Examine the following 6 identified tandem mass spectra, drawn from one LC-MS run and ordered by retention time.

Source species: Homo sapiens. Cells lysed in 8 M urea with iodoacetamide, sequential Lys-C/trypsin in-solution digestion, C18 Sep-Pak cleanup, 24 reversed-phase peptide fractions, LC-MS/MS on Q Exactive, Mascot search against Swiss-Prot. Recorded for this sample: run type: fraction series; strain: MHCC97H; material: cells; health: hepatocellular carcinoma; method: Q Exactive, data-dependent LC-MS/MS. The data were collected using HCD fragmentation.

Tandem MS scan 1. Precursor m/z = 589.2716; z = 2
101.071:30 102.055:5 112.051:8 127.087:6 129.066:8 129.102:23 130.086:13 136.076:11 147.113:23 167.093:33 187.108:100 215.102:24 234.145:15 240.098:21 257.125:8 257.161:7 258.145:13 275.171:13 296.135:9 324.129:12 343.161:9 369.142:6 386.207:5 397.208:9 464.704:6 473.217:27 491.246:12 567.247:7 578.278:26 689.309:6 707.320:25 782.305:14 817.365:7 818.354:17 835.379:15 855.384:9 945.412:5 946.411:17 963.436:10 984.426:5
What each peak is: 187.108 is a2 | 101.071 is Imm-Q | 473.217 is y8-H2O++ | 578.278 is y5 | 707.320 is y6 | 215.102 is b2 | 147.113 is y1 | 129.102 is y1-H2O | 946.411 is y8-NH3 | 818.354 is y7-NH3 | 835.379 is y7 | 130.086 is y1-NH3 | 275.171 is y2 | 258.145 is y2-NH3 | 491.246 is y4 | 963.436 is y8 | 343.161 is b3 | 257.125 is int. QQ | 257.161 is y2-H2O | 817.365 is y7-H2O | 689.309 is y6-H2O | 102.055 is Imm-E | 386.207 is y3-H2O
Candidate: DVQQESSEQK, 0.99
Theoretical neutral mass: 1176.5259 Da | Precursor mass error: +2.4 ppm | Cleavages seen: 7 of 9 | Source protein: Biorientation of chromosomes in cell division protein 1-like 1 (BOD1L1, Q8NFC6)

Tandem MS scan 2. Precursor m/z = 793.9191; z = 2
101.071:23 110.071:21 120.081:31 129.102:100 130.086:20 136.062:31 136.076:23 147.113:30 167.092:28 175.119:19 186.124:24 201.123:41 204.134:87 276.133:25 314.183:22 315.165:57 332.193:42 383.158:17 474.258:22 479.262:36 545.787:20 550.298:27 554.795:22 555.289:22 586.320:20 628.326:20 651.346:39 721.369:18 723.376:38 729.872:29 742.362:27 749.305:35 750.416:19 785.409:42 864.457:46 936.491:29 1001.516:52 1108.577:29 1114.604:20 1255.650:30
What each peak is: 129.102 is y1-H2O | 204.134 is y2 | 315.165 is y3-NH3 | 1001.516 is y9 | 864.457 is y8 | 785.409 is precursor-NH3++ | 332.193 is y3 | 201.123 is int. VT | 651.346 is y6 | 723.376 is b6 | 479.262 is y4 | 120.081 is Imm-F | 147.113 is y1 | 1255.650 is b11 | 1108.577 is b10 | 936.491 is b8 | 729.872 is y13++ | 550.298 is y5 | 276.133 is int. FQ | 186.124 is y2-H2O | 101.071 is Imm-Q | 554.795 is b10++ | 314.183 is y3-H2O | 110.071 is Imm-H | 545.787 is b10-H2O++ | 628.326 is b11++ | 1114.604 is y10 | 130.086 is y1-NH3 | 586.320 is b5 | 750.416 is y7
Candidate: KSEQLHNVTAFQGK, 0.99
Theoretical neutral mass: 1585.8213 Da | Precursor mass error: +1.5 ppm | Cleavages seen: 11 of 13 | Source protein: Deubiquitinating protein VCPIP1 (VCPIP1, Q96JH7)

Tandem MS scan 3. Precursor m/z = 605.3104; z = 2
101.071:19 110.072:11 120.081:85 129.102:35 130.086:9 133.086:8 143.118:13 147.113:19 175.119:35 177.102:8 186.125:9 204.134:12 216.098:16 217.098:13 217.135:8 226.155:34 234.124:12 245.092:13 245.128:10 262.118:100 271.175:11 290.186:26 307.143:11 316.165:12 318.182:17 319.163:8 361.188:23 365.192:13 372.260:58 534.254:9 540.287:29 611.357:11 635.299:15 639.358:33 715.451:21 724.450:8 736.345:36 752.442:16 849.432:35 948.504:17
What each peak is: 262.118 is b2 | 120.081 is Imm-F | 736.345 is y7 | 129.102 is y1-H2O | 849.432 is y8 | 361.188 is b3 | 147.113 is y1 | 948.504 is y9 | 216.098 is int. TN | 635.299 is y6 | 245.092 is b2-NH3 | 204.134 is y2 | 234.124 is a2 | 130.086 is y1-NH3 | 534.254 is y5 | 186.125 is y2-H2O | 319.163 is y3
Candidate: FNVLTTNTDGK, 0.99
Theoretical neutral mass: 1208.6037 Da | Precursor mass error: +2.1 ppm | Cleavages seen: 8 of 10 | Source protein: Gamma-glutamyl hydrolase (GGH, Q92820)
Likely co-fragmented peptide: ARPNTVISQEPFVPKK (3+), giving 372.260 is y3 | 540.287 is b5 | 639.358 is b6 | 715.451 is y6 | 752.442 is b7

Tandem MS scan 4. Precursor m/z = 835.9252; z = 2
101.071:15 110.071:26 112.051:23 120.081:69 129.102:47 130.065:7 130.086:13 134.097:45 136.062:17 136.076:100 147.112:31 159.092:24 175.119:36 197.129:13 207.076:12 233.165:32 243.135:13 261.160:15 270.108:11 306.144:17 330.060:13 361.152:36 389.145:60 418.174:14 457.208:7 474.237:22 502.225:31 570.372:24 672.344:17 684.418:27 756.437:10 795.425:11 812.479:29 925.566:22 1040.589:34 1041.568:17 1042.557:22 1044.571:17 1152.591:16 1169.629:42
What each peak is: 136.076 is Imm-Y | 389.145 is b3 | 129.102 is y1-H2O | 1169.629 is y10 | 361.152 is a3 | 1040.589 is y9 | 502.225 is b4 | 147.112 is y1 | 812.479 is y7 | 684.418 is y6 | 570.372 is y5 | 474.237 is a4 | 925.566 is y8 | 1152.591 is y10-NH3 | 101.071 is Imm-Q | 130.086 is y1-NH3 | 243.135 is int. IE
Candidate: [-17.0265]-QNYIEDLQNGPIRK, 0.99
Theoretical neutral mass: 1669.8424 Da | Precursor mass error: -3.9 ppm | Cleavages seen: 8 of 13 | Source protein: RNA/RNP complex-1-interacting phosphatase (DUSP11, O75319)

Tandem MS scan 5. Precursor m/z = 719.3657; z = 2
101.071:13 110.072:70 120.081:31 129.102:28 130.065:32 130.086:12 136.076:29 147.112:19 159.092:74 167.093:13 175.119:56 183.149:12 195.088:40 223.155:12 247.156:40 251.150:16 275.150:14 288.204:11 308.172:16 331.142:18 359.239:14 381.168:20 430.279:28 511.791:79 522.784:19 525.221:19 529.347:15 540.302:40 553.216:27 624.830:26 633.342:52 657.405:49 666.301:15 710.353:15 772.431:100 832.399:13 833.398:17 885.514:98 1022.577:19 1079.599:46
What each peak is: 772.431 is y7 | 885.514 is y8 | 511.791 is y9++ | 159.092 is Imm-W | 110.072 is Imm-H | 175.119 is y1 | 633.342 is y11++ | 657.405 is y6 | 1079.599 is y10 | 540.302 is y10++ | 195.088 is int. GH | 430.279 is y4 | 553.216 is b5 | 624.830 is y11-NH3++ | 381.168 is int. WGH | 525.221 is a5 | 1022.577 is y9 | 331.142 is a3 | 251.150 is int. HL | 308.172 is int. GHL | 666.301 is b6 | 529.347 is y5 | 359.239 is y3 | 167.093 is int. GH-CO | 101.071 is Imm-Q | 223.155 is int. HL-CO | 288.204 is y2
Candidate: GN[+0.9840]WGHLDQVAALR, 0.99
Theoretical neutral mass: 1436.7161 Da | Precursor mass error: +0.5 ppm | Cleavages seen: 11 of 12 | Source protein: Liver carboxylesterase 1 (CES1, P23141)

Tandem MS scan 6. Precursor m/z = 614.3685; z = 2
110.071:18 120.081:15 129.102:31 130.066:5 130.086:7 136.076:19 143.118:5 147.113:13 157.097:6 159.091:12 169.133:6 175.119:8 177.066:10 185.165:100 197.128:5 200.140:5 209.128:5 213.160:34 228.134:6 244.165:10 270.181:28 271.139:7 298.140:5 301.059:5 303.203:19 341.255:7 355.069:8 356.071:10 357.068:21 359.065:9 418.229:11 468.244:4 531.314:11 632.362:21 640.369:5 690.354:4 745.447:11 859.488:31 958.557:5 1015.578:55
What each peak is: 185.165 is a2 | 1015.578 is y10 | 213.160 is b2 | 859.488 is y8 | 129.102 is y1-H2O | 270.181 is b3 | 632.362 is y6 | 303.203 is y3 | 147.113 is y1 | 745.447 is y7 | 418.229 is y4 | 531.314 is y5 | 271.139 is int. GVN | 130.086 is y1-NH3 | 157.097 is int. VG | 228.134 is int. NL | 958.557 is y9 | 200.140 is int. NL-CO
Candidate: LVGVNLTLDGVK, 0.99
Theoretical neutral mass: 1226.7234 Da | Precursor mass error: -0.8 ppm | Cleavages seen: 9 of 11 | Source protein: ATP-citrate synthase (ACLY, P53396)